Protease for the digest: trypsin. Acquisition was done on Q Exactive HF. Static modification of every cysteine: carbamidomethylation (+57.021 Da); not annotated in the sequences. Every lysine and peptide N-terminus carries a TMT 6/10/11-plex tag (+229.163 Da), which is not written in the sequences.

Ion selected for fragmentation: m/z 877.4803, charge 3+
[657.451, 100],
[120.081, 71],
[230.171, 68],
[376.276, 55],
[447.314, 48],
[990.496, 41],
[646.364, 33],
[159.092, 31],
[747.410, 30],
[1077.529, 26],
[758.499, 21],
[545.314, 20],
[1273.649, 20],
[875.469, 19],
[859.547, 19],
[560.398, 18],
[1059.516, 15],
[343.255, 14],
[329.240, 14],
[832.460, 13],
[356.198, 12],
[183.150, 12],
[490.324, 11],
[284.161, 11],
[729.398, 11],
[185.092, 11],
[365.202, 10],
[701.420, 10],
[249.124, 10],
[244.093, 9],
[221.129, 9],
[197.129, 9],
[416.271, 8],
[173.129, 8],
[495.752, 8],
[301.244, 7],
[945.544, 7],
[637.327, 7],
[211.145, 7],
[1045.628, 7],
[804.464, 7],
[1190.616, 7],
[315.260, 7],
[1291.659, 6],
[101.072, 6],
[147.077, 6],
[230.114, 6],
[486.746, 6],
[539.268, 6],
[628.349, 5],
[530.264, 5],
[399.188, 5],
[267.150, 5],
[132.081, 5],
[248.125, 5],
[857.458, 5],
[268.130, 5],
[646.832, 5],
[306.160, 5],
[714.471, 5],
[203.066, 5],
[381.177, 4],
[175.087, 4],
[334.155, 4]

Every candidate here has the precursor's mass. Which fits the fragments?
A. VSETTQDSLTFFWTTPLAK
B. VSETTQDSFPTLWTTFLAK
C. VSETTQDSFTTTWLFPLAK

A = VSETTQDSLTFFWTTPLAK. Matched b and y ions per candidate: 17 for A, 11 for B and 12 for C.

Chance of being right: 99%
Peak identities:
376.276 → y1
447.314 → y2
560.398 → y3
657.451 → y4
758.499 → y5
859.547 → y6
1045.628 → y7
329.240 → b1
416.271 → b2
545.314 → b3
646.364 → b4
747.410 → b5
875.469 → b6
990.496 → b7
1077.529 → b8
1190.616 → b9
1291.659 → b10
628.349 → b4-H2O
729.398 → b5-H2O
857.458 → b6-H2O
1059.516 → b8-H2O
1273.649 → b10-H2O
301.244 → a1
183.150 → internal-PL-CO
203.066 → internal-DS
211.145 → internal-PL
221.129 → internal-TF-CO
230.114 → internal-TQ
244.093 → internal-QD
249.124 → internal-TF
306.160 → internal-FW-CO
334.155 → internal-FW
101.072 → Imm-Q
120.081 → Imm-F
159.092 → Imm-W
230.171 → whole tag